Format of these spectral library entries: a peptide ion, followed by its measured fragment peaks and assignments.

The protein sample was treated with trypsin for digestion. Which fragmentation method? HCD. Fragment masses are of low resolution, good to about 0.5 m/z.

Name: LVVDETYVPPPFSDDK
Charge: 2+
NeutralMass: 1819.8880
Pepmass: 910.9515
Ion at 143.1, int. 60
Ion at 147.2, int. 66 y1
Ion at 159.2, int. 178
Ion at 160.1, int. 102
Ion at 161.1, int. 236
Ion at 167.2, int. 60
Ion at 169.2, int. 60
Ion at 171.2, int. 53
Ion at 175.2, int. 63
Ion at 176.1, int. 334
Ion at 178.1, int. 325
Ion at 179.1, int. 117
Ion at 183.2, int. 51
Ion at 185.2, int. 289 a2
Ion at 187.1, int. 85
Ion at 194.1, int. 340
Ion at 195.2, int. 95
Ion at 199.2, int. 97
Ion at 205.1, int. 63
Ion at 210.1, int. 486
Ion at 211.1, int. 46
Ion at 212.1, int. 413
Ion at 213.2, int. 280
Ion at 214.1, int. 58
Ion at 215.2, int. 59
Ion at 217.1, int. 50
Ion at 226.2, int. 46
Ion at 227.1, int. 74
Ion at 228.1, int. 55
Ion at 237.1, int. 59
Ion at 244.2, int. 65
Ion at 245.1, int. 67
Ion at 252.1, int. 139
Ion at 262.2, int. 67 y2
Ion at 265.2, int. 65
Ion at 278.1, int. 54
Ion at 294.2, int. 51
Ion at 296.2, int. 47
Ion at 307.2, int. 60
Ion at 312.1, int. 82 b3
Ion at 315.3, int. 111
Ion at 319.2, int. 63
Ion at 328.2, int. 82
Ion at 331.2, int. 72
Ion at 341.2, int. 124
Ion at 342.2, int. 87
Ion at 344.1, int. 50
Ion at 346.2, int. 68
Ion at 347.2, int. 46
Ion at 359.3, int. 46 y3-H2O
Ion at 364.3, int. 49
Ion at 369.2, int. 59
Ion at 372.2, int. 51
Ion at 376.2, int. 100
Ion at 377.1, int. 45
Ion at 388.2, int. 56
Ion at 411.2, int. 50
Ion at 416.3, int. 101
Ion at 426.3, int. 50
Ion at 427.3, int. 117 b4
Ion at 430.2, int. 64
Ion at 440.3, int. 60
Ion at 447.2, int. 60 y4-NH3
Ion at 456.2, int. 49
Ion at 458.2, int. 55
Ion at 459.3, int. 69
Ion at 464.3, int. 52 y4
Ion at 465.4, int. 50
Ion at 475.2, int. 46
Ion at 491.2, int. 51
Ion at 509.3, int. 60
Ion at 520.2, int. 48
Ion at 526.3, int. 50
Ion at 529.3, int. 45
Ion at 534.4, int. 63
Ion at 539.3, int. 47
Ion at 544.3, int. 89
Ion at 545.3, int. 46
Ion at 557.3, int. 56
Ion at 558.3, int. 58
Ion at 562.3, int. 75
Ion at 608.4, int. 46
Ion at 641.4, int. 98
Ion at 642.4, int. 48
Ion at 659.3, int. 79
Ion at 660.4, int. 50
Ion at 677.4, int. 93
Ion at 708.4, int. 256 y6
Ion at 709.4, int. 82 y6 isotope
Ion at 721.4, int. 49
Ion at 756.5, int. 164
Ion at 757.5, int. 93
Ion at 774.5, int. 91
Ion at 805.5, int. 272 y7
Ion at 806.5, int. 149 y7 isotope
Ion at 884.5, int. 98 y8-H2O
Ion at 902.6, int. 999
Ion at 903.6, int. 512
Ion at 904.7, int. 90
Ion at 1001.7, int. 73 y9
//
P(correct): 99%

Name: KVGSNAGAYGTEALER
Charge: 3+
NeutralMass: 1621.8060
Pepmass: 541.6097
Ion at 129.1, int. 208
Ion at 130.1, int. 57
Ion at 131.2, int. 79
Ion at 133.1, int. 317
Ion at 136.1, int. 999 immonium Y
Ion at 137.1, int. 116
Ion at 141.1, int. 53
Ion at 142.1, int. 62
Ion at 143.1, int. 86
Ion at 147.1, int. 70
Ion at 157.1, int. 89
Ion at 158.1, int. 69
Ion at 159.1, int. 104
Ion at 160.1, int. 71
Ion at 165.1, int. 52
Ion at 169.2, int. 56
Ion at 173.2, int. 155
Ion at 174.1, int. 70
Ion at 175.2, int. 329 y1
Ion at 176.0, int. 79
Ion at 178.1, int. 482
Ion at 179.0, int. 52
Ion at 182.2, int. 52
Ion at 183.2, int. 54
Ion at 185.1, int. 83
Ion at 187.1, int. 435
Ion at 199.1, int. 49
Ion at 200.2, int. 53
Ion at 201.2, int. 72
Ion at 210.1, int. 180
Ion at 212.1, int. 81
Ion at 213.1, int. 67
Ion at 215.1, int. 81
Ion at 226.1, int. 65
Ion at 227.2, int. 130
Ion at 228.2, int. 57
Ion at 230.1, int. 73
Ion at 242.2, int. 72
Ion at 243.2, int. 56
Ion at 244.2, int. 111
Ion at 261.1, int. 64
Ion at 262.1, int. 79
Ion at 270.1, int. 57
Ion at 286.2, int. 56
Ion at 287.1, int. 48
Ion at 290.1, int. 77
Ion at 301.3, int. 57
Ion at 304.2, int. 75 y2
Ion at 330.2, int. 101
Ion at 343.3, int. 66 b8++
Ion at 359.3, int. 82
Ion at 379.3, int. 68
Ion at 401.2, int. 59
Ion at 402.2, int. 63
Ion at 405.3, int. 61
Ion at 407.3, int. 82
Ion at 417.3, int. 110 y3
Ion at 418.4, int. 50
Ion at 419.2, int. 131
Ion at 440.2, int. 51
Ion at 441.1, int. 53
Ion at 458.3, int. 60
Ion at 464.3, int. 58
Ion at 469.4, int. 75 b5-NH3
Ion at 471.3, int. 64
Ion at 472.2, int. 65
Ion at 483.2, int. 80
Ion at 486.3, int. 125 b5
Ion at 487.4, int. 81
Ion at 488.4, int. 405 y4
Ion at 489.3, int. 124 y4 isotope
Ion at 490.3, int. 84
Ion at 498.5, int. 76
Ion at 506.4, int. 49
Ion at 570.3, int. 57
Ion at 586.4, int. 57
Ion at 597.4, int. 70
Ion at 599.4, int. 79 y5-H2O
Ion at 614.5, int. 176 b7
Ion at 615.4, int. 89 b7 isotope
Ion at 617.5, int. 191 y5
Ion at 618.5, int. 107
Ion at 657.6, int. 95
Ion at 658.4, int. 61
Ion at 668.5, int. 72
Ion at 685.5, int. 187 b8
Ion at 686.6, int. 54 b8 isotope
Ion at 718.6, int. 126 y6
Ion at 719.5, int. 54 y6 isotope
Ion at 755.6, int. 56
Ion at 757.5, int. 158 y7-H2O
Ion at 758.5, int. 70
Ion at 775.5, int. 437 y7
Ion at 776.5, int. 230 y7 isotope
Ion at 777.5, int. 63
Ion at 806.5, int. 178
Ion at 870.5, int. 84
Ion at 920.6, int. 90
Ion at 921.7, int. 68
Ion at 938.6, int. 132 y8
//
P(correct): 99%

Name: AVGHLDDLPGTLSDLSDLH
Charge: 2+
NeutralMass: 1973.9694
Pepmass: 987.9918
Ion at 156.1, int. 999 y1
Ion at 157.2, int. 120
Ion at 164.1, int. 73
Ion at 167.2, int. 303
Ion at 178.1, int. 69
Ion at 195.1, int. 239
Ion at 201.2, int. 63
Ion at 212.2, int. 55
Ion at 223.2, int. 65
Ion at 235.1, int. 57
Ion at 238.2, int. 57
Ion at 251.2, int. 135 y2-H2O
Ion at 256.2, int. 57
Ion at 263.2, int. 63
Ion at 269.2, int. 303 y2
Ion at 270.1, int. 56
Ion at 294.2, int. 62
Ion at 298.2, int. 61
Ion at 308.3, int. 109
Ion at 316.2, int. 84
Ion at 337.3, int. 368 a4
Ion at 338.2, int. 59
Ion at 344.2, int. 60
Ion at 351.2, int. 62
Ion at 365.3, int. 453 b4
Ion at 366.3, int. 141
Ion at 369.2, int. 82
Ion at 379.3, int. 57
Ion at 384.2, int. 107 y3
Ion at 423.3, int. 82
Ion at 424.3, int. 54
Ion at 438.3, int. 63
Ion at 442.3, int. 50
Ion at 450.4, int. 252 a5
Ion at 451.3, int. 59
Ion at 456.3, int. 68
Ion at 471.3, int. 163 y4
Ion at 478.4, int. 206 b5
Ion at 479.3, int. 63 b5 isotope
Ion at 481.3, int. 104
Ion at 482.3, int. 73
Ion at 518.3, int. 50
Ion at 535.3, int. 76
Ion at 538.3, int. 164
Ion at 539.3, int. 95
Ion at 553.3, int. 95
Ion at 566.3, int. 72 y5-H2O
Ion at 567.3, int. 53
Ion at 571.4, int. 201
Ion at 572.4, int. 73
Ion at 584.4, int. 208 y5
Ion at 585.4, int. 69 y5 isotope
Ion at 589.4, int. 49
Ion at 593.4, int. 184 b6
Ion at 594.4, int. 152
Ion at 595.4, int. 52
Ion at 613.3, int. 58
Ion at 623.4, int. 64
Ion at 651.5, int. 74
Ion at 684.4, int. 73
Ion at 685.5, int. 54
Ion at 690.4, int. 83 b7-H2O
Ion at 691.4, int. 50
Ion at 699.5, int. 94 y6
Ion at 708.5, int. 458 b7
Ion at 709.4, int. 179 b7 isotope
Ion at 722.4, int. 80
Ion at 753.5, int. 50
Ion at 771.5, int. 68
Ion at 786.5, int. 154 y7
Ion at 787.5, int. 77 y7 isotope
Ion at 789.5, int. 63
Ion at 793.6, int. 170 a8
Ion at 794.5, int. 108
Ion at 803.6, int. 73 b8-H2O
Ion at 804.6, int. 59
Ion at 821.6, int. 500 b8
Ion at 822.6, int. 241 b8 isotope
Ion at 823.7, int. 52
Ion at 886.6, int. 192
Ion at 887.6, int. 77
Ion at 899.6, int. 59 y8
Ion at 971.6, int. 56
Ion at 999.7, int. 103
Ion at 1000.7, int. 119 y9
Ion at 1057.6, int. 59 y10
Ion at 1058.7, int. 93 b11-H2O
Ion at 1076.7, int. 50 b11
Ion at 1084.8, int. 143
Ion at 1136.7, int. 140 y11-H2O
Ion at 1137.7, int. 78 y11-H2O isotope
Ion at 1154.8, int. 467 y11
Ion at 1155.8, int. 307 y11 isotope
Ion at 1156.7, int. 134
Ion at 1189.8, int. 54 b12
Ion at 1267.9, int. 52 y12
Ion at 1497.9, int. 65 y14
Ion at 1498.9, int. 70 y14 isotope
Ion at 1612.0, int. 56
Ion at 1651.1, int. 60
//
P(correct): 99%